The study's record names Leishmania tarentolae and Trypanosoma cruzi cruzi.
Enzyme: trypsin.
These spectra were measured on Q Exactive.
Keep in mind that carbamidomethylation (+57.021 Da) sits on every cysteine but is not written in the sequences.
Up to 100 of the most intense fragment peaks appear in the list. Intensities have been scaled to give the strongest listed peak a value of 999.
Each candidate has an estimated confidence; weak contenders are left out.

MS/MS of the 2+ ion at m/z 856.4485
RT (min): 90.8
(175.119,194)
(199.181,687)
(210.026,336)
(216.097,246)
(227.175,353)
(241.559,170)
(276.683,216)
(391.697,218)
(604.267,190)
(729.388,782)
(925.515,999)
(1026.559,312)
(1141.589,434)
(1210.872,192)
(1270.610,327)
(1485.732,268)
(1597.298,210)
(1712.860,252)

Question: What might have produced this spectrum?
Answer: LISQEDTPVPTQLDR
Match probability: 0.99

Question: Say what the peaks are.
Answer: 175.119 y1+; 729.388 y6+; 925.515 y8+; 1026.559 y9+; 1141.589 y10+; 1270.610 y11+; 1485.732 y13+; 227.175 b2+; 199.181 a2+; 216.097 internal SQ

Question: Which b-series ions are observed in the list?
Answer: b2.

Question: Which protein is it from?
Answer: Mitochondrial RNA binding complex 1 subunit (LtaPh_3106500, A0A640KPT8, Leishmania tarentolae), residues 677 to 691.

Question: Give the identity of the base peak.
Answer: The identity of the m/z 925.515 peak is y8+: the last 8 residues (PVPTQLDR), charge 1+.